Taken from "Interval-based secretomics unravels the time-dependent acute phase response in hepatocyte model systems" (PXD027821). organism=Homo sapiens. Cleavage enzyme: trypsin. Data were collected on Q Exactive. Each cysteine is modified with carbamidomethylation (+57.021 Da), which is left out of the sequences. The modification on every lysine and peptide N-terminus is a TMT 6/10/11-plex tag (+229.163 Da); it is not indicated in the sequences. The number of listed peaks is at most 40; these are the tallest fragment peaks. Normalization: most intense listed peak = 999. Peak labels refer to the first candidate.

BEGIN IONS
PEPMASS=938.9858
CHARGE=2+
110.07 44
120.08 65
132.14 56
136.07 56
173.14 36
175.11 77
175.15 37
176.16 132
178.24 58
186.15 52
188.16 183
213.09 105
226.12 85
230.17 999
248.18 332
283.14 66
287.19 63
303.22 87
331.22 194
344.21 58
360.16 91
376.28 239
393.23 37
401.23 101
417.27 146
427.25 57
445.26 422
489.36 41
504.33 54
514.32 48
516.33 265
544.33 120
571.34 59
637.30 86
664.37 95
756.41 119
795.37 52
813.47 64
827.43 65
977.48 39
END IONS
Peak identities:
- y1 +K, 376.28
- y2 +Q, 504.33
- y3 +C, 664.37
- y4 +Y, 827.43
- b1 +T, 331.22
- b2 +N, 445.26
- b3 +V, 544.33
- b5 +PD, 756.41
- b2-H2O, 427.25
- a1, 303.22
- a2, 417.27
- a3, 516.33
- internal-PDF, 360.16
- whole tag, 230.17
Candidate: TNVPDFFYCQK (99%)
Calculated monoisotopic mass: 1875.9595 Da; Error: -1.3 ppm; Share of listed intensity explained: 59%; Bond coverage: 8 of 10; From protein: PHD finger protein 23 (PHF23, Q9BUL5); Protein positions: 373-383; Organism: Homo sapiens